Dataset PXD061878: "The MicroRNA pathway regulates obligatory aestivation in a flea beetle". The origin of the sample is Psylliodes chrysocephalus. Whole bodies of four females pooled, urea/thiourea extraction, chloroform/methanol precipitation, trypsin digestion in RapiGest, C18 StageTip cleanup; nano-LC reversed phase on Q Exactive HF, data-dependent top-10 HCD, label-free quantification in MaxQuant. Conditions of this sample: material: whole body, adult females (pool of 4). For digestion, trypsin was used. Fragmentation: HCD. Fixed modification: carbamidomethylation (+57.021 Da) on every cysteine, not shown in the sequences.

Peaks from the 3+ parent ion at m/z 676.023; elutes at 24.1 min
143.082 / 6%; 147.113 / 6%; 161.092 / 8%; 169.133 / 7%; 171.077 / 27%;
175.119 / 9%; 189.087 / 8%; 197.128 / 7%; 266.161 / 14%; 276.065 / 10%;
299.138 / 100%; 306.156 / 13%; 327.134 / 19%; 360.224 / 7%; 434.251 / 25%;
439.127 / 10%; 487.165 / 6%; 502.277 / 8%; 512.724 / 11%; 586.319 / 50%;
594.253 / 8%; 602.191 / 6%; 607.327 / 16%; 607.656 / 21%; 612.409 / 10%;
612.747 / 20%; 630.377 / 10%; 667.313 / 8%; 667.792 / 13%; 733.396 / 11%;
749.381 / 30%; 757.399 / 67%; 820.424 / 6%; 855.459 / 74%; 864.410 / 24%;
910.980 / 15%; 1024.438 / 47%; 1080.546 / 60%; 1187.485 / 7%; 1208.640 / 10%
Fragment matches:
175.119: y1+ +R
733.396: y6+
820.424: y7+ +S
1080.546: y9+ +PY
1208.640: y10+ +K
757.399: y13++ +PAH
855.459: y15++ +PV
189.087: b2+ +ST
910.980: y16-NH3++
171.077: b2-H2O+
299.138: b3-H2O+
161.092: a2+
169.133: internal PV-CO
197.128: internal PV
266.161: internal HK
306.156: internal PAH
434.251: internal PAHK
502.277: internal PVPAH
Best candidate: STQPVPAHKPYSPFQVSR (90%)
Modifications: none
Chemical formula: C92H140N26O26
Calculated monoisotopic mass: 2025.0432 Da
Explained intensity: 58%
From protein: Probable NADH dehydrogenase [ubiquinone] iron-sulfur protein 7, mitochondrial (PSYICH_LOCUS9331, A0A9P0CU49)
Protein positions: 41-58
Observed mass: 2025.047 Da
Order not fixed by the main ion series: S1-T2, P4-V5, P6-H8, P10-Y11, P13-S17